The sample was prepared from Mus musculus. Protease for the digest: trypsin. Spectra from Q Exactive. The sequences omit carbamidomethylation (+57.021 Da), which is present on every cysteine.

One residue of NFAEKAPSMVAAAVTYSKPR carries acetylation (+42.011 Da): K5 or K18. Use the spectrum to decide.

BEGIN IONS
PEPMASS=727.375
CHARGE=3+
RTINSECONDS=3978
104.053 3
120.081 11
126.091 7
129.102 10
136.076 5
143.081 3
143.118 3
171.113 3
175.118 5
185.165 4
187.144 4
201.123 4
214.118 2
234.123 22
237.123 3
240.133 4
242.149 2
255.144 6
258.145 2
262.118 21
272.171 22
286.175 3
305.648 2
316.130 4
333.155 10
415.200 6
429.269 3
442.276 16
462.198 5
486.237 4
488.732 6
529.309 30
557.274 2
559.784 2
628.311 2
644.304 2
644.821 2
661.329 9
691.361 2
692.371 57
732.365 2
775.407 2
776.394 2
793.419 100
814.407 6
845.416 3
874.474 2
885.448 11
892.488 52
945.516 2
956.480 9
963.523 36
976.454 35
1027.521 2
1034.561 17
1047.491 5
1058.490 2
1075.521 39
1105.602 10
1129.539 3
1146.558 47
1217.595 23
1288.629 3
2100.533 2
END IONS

It is K18, and not K5, that fits y5 at 692.371, y6 at 793.419 and y7 at 892.488. The peptide is NFAEKAPSMVAAAVTYSK(ac)PR, with the modification on K18.

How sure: almost certain
Fragment annotation: y6 793.42 | y5 692.37 | y7 892.49 | b11 1146.56 | b10 1075.52 | y8 963.52 | b9 976.45 | y4 529.31 | b12 1217.60 | y2 272.17 | a2 234.12 | b2 262.12 | y9 1034.56 | y3 442.28 | immonium F 120.08 | y10 1105.60 | b3 333.16 | b6 661.33 | immonium K(ac)-NH3 126.09 | b9^2 488.73 | y2-NH3 255.14 | internal-PSMV 415.20 | b4 462.20 | immonium Y 136.08 | y1 175.12 | internal-PSMVA 486.24 | internal-VT 201.12 | internal-EK-H2O 240.13 | b3-NH3 316.13 | immonium K(ac) 143.12 | b11-NH3 1129.54 | b8 845.42 | immonium M 104.05 | internal-AA 143.08 | b13 1288.63 | internal-VA 171.11 | b10-NH3 1058.49 | internal-EK 258.15 | y8-H2O 945.52 | y7-H2O 874.47 | b13^2 644.82 | internal-PSMVAA 557.27 | internal-VAA 242.15 | y6-NH3 776.39 | b6-NH3 644.30 | internal-AAA 214.12 | y6-H2O 775.41